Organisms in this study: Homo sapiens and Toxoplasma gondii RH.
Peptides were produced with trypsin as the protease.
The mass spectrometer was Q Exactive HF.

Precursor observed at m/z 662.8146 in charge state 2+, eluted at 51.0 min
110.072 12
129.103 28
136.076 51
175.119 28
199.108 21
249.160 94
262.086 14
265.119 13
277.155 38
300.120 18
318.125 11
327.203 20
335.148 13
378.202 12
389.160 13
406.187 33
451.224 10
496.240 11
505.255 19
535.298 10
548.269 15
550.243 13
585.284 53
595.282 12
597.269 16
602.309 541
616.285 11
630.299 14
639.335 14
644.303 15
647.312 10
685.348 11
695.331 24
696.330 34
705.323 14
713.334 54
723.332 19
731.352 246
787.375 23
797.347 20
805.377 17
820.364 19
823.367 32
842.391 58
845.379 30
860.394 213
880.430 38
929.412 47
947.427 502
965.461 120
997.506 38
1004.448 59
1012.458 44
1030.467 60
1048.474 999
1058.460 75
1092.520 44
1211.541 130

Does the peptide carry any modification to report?
Modified: yes (carbamidomethylation on C10).

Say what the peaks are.
175.12 -> y1 +R; 335.15 -> y2 +C(cam); 406.19 -> y3 +A; 505.26 -> y4 +V; 602.31 -> y5 +P; 731.35 -> y6 +E; 860.39 -> y7 +E; 947.43 -> y8 +S; 1048.47 -> y9 +T; 1211.54 -> y10 +Y; 277.16 -> b2 +LY; 378.20 -> b3 +T; 318.13 -> y2-NH3; 389.16 -> y3-NH3; 585.28 -> y5-NH3; 713.33 -> y6-H2O; 842.39 -> y7-H2O; 929.41 -> y8-H2O; 1030.47 -> y9-H2O; 597.27 -> y10-H2O(2+); 249.16 -> a2; 265.12 -> int(YT); 136.08 -> immonium Y

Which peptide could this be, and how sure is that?
LYTSEEPVAC(cam)R
Reliability: 99%